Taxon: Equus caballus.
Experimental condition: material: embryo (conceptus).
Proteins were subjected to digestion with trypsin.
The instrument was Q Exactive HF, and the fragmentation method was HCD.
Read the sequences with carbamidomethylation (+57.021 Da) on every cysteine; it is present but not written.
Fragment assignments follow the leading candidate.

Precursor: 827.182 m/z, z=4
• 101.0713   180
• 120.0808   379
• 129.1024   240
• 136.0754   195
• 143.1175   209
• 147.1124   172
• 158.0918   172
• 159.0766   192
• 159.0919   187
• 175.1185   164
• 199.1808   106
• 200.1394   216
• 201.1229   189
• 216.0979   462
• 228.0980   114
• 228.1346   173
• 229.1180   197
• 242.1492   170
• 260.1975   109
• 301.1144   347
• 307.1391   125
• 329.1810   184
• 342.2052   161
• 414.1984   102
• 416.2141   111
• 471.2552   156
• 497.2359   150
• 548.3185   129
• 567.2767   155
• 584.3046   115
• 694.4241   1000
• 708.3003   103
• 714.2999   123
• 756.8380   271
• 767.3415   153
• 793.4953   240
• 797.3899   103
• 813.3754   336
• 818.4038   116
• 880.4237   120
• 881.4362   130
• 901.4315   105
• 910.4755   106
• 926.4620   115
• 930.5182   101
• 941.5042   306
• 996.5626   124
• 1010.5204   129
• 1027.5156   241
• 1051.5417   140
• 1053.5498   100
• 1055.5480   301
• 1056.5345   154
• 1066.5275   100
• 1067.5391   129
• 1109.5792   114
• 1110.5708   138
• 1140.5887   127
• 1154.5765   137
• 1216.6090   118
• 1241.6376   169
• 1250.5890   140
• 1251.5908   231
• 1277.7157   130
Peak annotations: 147.1124 = y1, 260.1975 = y2, 694.4241 = y6, 793.4953 = y7, 1277.7157 = y11, 216.0979 = b2, 329.1810 = b3, 416.2141 = b4, 129.1024 = y1-H2O, 584.3046 = b6-H2O, 548.3185 = int PHTVI, 101.0713 = imm. Q
Ranking:
1) TNLSSVDDCVQQVVELLQEQNIVPHTVIK	90%
Formula: C142H237N39O49S
Calculated mass: 3304.6973 Da
Share of listed intensity explained: 26%
Protein: 3'-phosphoadenosine 5'-phosphosulfate synthase 2 (PAPSS2, A0A3Q2HJZ9)